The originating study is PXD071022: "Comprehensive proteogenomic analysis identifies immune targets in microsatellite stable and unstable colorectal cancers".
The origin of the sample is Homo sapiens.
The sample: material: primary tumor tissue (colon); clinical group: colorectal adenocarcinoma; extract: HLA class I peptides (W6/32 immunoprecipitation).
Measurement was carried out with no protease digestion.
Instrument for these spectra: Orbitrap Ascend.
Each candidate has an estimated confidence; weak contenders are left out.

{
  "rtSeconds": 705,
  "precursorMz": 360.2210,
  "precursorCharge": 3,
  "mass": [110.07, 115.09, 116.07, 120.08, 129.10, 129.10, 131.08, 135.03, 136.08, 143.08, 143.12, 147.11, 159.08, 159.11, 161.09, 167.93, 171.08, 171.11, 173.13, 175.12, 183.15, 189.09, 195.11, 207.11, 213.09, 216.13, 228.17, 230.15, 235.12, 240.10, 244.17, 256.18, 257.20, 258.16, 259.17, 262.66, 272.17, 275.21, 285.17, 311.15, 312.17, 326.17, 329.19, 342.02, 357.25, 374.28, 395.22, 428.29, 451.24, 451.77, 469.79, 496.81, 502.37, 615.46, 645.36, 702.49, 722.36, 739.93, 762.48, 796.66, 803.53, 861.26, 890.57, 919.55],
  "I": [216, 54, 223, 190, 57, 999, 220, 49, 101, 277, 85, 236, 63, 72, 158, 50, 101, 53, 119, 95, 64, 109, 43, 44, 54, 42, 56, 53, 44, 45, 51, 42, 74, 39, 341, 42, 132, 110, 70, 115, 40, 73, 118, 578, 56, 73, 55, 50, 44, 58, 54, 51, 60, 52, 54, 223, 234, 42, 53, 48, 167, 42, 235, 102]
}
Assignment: STSTSIKVKK (almost certain)
Elemental formula: C46H87N13O16 | Monoisotopic mass: 1077.6394 Da | Explained intensity: 36% | Backbone bonds with an ion: 8 of 9 | Protein match: Ashwin (C2orf49, Q9BVC5) | Species: Homo sapiens | Precursor neutral mass: 1077.641 Da | Residues whose order the peaks leave open: S1-T2
Ions assigned: y1-H2O at 129.10 | y1 at 147.11 | y8 at 890.57 | y6 at 702.49 | y7 at 803.53 | a2 at 161.09 | y2 at 275.21 | b2 at 189.09 | b2-H2O at 171.08 | y2-H2O at 257.20 | y3 at 374.28 | y4 at 502.37 | y3-NH3 at 357.25 | y5 at 615.46 | int(SIKV) at 428.29